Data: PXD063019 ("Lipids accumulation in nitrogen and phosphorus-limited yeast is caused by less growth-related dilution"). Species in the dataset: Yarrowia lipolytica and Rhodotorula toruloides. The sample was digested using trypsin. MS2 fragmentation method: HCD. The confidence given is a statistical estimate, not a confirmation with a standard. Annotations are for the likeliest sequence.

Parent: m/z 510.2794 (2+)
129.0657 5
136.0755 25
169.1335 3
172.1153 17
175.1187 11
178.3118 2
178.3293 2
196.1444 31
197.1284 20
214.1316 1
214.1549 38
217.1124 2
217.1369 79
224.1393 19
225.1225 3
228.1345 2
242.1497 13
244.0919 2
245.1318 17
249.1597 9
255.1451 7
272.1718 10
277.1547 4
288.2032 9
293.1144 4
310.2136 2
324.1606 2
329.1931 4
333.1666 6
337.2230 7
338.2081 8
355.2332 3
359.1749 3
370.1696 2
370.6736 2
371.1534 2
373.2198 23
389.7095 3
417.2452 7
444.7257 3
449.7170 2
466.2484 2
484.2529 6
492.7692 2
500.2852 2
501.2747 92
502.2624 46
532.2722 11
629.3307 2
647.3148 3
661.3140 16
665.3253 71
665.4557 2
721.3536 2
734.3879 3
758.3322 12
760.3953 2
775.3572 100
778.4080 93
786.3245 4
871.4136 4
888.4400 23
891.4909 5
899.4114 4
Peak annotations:
mz,ion
175.1187,y1 +R
272.1718,y2 +P
373.2198,y3 +T
502.2624,y4 +E
665.3253,y5 +Y
333.1666,y5^2
778.4080,y6 +L
389.7095,y6^2
891.4909,y7 +I
242.1497,b2 +QI
355.2332,b3 +L
255.1451,y2-NH3
484.2529,y4-H2O
647.3148,y5-H2O
324.1606,y5-H2O^2
760.3953,y6-H2O
224.1393,b2-H2O
225.1225,b2-NH3
337.2230,b3-H2O
338.2081,b3-NH3
500.2852,b4-H2O
629.3307,b5-H2O
214.1549,a2
501.2747,precursor-H2O^2
249.1597,int. LY-CO
277.1547,int. LY
293.1144,int. YE
136.0755,immonium Y
ID: QILYETPR
Confidence: 99%
Modified residues: none | Elemental formula: C46H74N12O14 | Mass error: -0.5 ppm | Explained intensity: 56% | Bond coverage: 7 of 7 | Precursor neutral mass: 1018.544 Da | Stretches of unproven order: none